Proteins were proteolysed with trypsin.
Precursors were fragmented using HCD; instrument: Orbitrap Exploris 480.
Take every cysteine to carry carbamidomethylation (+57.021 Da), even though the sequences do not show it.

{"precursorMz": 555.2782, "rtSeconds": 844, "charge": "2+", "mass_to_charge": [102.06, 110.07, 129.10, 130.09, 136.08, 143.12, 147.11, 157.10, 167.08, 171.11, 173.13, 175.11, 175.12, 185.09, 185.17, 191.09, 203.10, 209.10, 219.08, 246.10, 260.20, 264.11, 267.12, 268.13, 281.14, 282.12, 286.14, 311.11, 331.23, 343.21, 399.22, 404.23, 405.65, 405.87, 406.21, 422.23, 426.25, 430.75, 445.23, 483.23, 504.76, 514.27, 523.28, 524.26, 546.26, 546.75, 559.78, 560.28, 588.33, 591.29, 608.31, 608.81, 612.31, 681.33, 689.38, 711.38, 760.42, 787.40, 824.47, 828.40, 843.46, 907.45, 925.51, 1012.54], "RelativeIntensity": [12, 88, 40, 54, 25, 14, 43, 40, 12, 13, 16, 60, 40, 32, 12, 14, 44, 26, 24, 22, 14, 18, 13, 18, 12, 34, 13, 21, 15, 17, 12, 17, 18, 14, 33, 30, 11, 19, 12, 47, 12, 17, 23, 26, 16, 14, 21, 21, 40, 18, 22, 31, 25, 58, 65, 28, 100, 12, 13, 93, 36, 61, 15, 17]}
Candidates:
- TTM[+15.9949]ATGAEALK (almost certain)
Mods: oxidation on M3
Theoretical neutral mass: 1108.5434 Da
Precursor mass error: -1.4 ppm
Intensity explained: 37%
Protein: Aminodeoxyfutalosine synthase (mqnE, A0A126Y758)
Protein positions: 272-282
Species: Streptomyces albidoflavus
Residues the ladder does not order: G6-E8
Assigned peaks: {"y(1)": 147.11, "y(2)": 260.20, "y(3)": 331.23, "y(6)": 588.33, "y(7)": 689.38, "y(8)": 760.42, "y(9)": 907.45, "y(10)++": 504.76, "b(2)": 203.10, "y(1)-H2O": 129.10, "y(1)-NH3": 130.09, "y(9)-CH4SO": 843.46, "y(9)-H2O++": 445.23, "b(2)-H2O": 185.09, "b(3)-CH4SO": 286.14, "a(2)": 175.11, "precursor-CH4SO++": 523.28, "Imm-E": 102.06}